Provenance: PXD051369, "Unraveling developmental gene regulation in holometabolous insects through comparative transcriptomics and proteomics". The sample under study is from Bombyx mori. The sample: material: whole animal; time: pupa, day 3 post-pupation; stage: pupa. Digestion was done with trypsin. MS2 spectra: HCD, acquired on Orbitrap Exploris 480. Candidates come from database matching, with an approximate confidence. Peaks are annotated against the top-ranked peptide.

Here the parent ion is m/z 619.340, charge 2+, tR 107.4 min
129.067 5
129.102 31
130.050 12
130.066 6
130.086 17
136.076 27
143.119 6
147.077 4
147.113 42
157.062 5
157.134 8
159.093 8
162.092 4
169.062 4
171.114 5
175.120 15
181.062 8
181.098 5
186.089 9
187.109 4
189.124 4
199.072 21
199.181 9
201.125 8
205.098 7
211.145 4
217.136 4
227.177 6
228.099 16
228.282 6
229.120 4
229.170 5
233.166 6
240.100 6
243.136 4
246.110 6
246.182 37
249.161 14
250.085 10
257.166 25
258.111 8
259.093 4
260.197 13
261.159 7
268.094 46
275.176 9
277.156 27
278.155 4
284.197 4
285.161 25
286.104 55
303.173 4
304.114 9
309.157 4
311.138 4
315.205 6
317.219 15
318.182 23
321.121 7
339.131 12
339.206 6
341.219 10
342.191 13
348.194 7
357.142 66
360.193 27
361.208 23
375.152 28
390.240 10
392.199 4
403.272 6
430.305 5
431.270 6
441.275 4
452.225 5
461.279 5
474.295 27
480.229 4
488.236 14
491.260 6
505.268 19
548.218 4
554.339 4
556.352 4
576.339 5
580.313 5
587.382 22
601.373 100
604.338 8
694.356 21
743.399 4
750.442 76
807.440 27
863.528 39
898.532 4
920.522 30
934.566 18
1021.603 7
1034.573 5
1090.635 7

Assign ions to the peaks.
{"147.113": "y1", "246.182": "y2", "361.208": "y3", "474.295": "y4", "587.382": "y5", "750.442": "y6", "863.528": "y7", "934.566": "y8", "1021.603": "y9", "130.050": "b1", "304.114": "b3", "375.152": "b4", "488.236": "b5", "129.102": "y1-H2O", "130.086": "y1-NH3", "199.072": "b2-H2O", "286.104": "b3-H2O", "357.142": "b4-H2O", "228.099": "int. SSA-H2O", "246.110": "int. SSA", "348.194": "int. AIY", "390.240": "int. IYI", "441.275": "int. ILDV", "461.279": "int. AIYI", "505.268": "int. YILD", "136.076": "imm Y"}

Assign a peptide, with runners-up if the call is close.
(ac)-SSSAIYILDVK
Confidence: 0.99

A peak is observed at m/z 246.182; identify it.
mz=246.182; ion=y2; description=the last 2 residues (VK), charge 1+

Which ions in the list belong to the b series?
b1, b3, b4 and b5.